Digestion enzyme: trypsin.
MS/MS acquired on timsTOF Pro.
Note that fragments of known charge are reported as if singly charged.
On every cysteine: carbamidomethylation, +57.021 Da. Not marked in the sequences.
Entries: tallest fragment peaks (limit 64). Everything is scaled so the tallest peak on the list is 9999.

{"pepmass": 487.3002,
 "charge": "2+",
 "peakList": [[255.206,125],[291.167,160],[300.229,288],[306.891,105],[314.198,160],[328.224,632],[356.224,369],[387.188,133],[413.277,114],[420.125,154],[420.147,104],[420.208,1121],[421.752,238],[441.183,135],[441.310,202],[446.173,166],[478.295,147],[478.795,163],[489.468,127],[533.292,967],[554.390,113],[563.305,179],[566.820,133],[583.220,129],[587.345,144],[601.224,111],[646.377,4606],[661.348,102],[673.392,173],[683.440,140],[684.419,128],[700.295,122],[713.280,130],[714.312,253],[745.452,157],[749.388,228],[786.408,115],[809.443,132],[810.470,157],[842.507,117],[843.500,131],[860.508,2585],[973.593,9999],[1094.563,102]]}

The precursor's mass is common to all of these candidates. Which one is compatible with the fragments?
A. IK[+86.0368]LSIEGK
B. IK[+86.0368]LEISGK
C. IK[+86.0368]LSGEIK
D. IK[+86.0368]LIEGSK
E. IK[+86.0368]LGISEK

D

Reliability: fairly high, 90%
Fragment assignments: y3 291.167, a2 300.229, b2 328.224, internal-IEGS 387.188, y4 420.208, y7-H2O^2+ 421.752, b3 441.310, prec-H2O^2+ 478.295, prec-NH3^2+ 478.795, y5 533.292, b4 554.390, y6 646.377, b5 683.440, b7-NH3 810.470, y7-H2O 842.507, y7 860.508, prec 973.593